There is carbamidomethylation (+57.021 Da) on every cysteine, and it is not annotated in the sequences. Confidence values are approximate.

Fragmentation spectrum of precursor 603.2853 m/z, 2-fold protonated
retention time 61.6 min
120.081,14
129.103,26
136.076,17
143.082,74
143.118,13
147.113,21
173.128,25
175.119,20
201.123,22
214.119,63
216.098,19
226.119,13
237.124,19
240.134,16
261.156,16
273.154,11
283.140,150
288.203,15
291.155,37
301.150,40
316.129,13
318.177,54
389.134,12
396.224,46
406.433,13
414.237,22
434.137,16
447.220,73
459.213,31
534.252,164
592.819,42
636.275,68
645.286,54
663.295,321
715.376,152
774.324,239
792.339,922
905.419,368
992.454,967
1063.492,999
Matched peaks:
  129.103 y1-H2O
  143.082 b1
  147.113 y1
  173.128 internal SL-CO
  201.123 internal SL
  214.119 b2
  261.156 y2
  273.154 a3
  283.140 b3-H2O
  301.150 b3
  318.177 y3
  396.224 b4-H2O
  414.237 b4
  447.220 y4
  459.213 internal SLEE
  534.252 y5
  645.286 y6-H2O
  663.295 y6
  774.324 y7-H2O
  792.339 y7
  905.419 y8
  992.454 y9
  1063.492 y10
Best match: (carb)-VASLEESEGNK (prob. 80%)
Precursor neutral mass: 1204.556 Da

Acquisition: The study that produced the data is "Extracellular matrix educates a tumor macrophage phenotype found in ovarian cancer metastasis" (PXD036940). The sample was taken from Homo sapiens. The sample: clinical group: ovarian cancer metastasis; extract: ECM enrichment, urea solubilization, trypsin digest. The digest was prepared with trypsin. Measured on Q Exactive.